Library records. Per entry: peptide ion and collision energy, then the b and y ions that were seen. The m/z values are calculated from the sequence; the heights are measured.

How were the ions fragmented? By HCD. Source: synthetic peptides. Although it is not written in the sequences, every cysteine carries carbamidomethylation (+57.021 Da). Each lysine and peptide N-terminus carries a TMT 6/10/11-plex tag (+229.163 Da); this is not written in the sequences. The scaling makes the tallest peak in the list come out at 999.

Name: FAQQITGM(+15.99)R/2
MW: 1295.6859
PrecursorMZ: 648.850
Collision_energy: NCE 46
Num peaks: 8
175.119 659 y1
377.239 709 b1
448.276 789 b2
576.334 999 b3
704.393 759 b4
817.477 120 b5
918.525 40 b6
975.546 30 b7

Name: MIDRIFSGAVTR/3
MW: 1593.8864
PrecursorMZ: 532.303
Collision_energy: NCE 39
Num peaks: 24
175.119 849 y1
276.167 70 y2
295.666 20 y6++
361.211 230 b1
369.201 30 y7++
373.215 500 b4++
375.235 80 y3
429.757 20 b5++
446.272 90 y4
474.295 260 b2
503.294 450 y5
503.793 999 y9++
546.807 40 b7++
561.307 100 y10++
575.318 270 b8++
589.322 609 b3
590.326 879 y6
610.837 869 b9++
617.849 190 y11++
660.371 430 b10++
710.895 320 b11++
737.394 569 y7
850.478 250 y8
1220.666 60 b9

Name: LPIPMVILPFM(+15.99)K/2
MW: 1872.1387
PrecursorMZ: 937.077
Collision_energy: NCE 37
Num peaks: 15
343.254 999 b1
376.276 130 y1
440.307 260 b2
523.311 40 y2
553.391 500 b3
660.885 10 y9++
670.380 10 y3
767.432 440 y4
781.484 110 b5
993.637 220 b7
1092.669 30 y7
1106.721 170 b8
1320.762 120 y9
1350.842 10 b10
1530.899 60 y11

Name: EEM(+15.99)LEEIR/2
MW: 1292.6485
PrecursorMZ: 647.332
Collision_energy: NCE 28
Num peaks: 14
175.119 470 y1
288.203 999 y2
359.213 180 b1
417.246 160 y3
488.255 190 b2
546.288 40 y4
635.291 80 b3
659.372 70 y5
748.375 60 b4
806.408 10 y6
877.417 90 b5
935.450 20 y7
1006.460 170 b6
1119.544 30 b7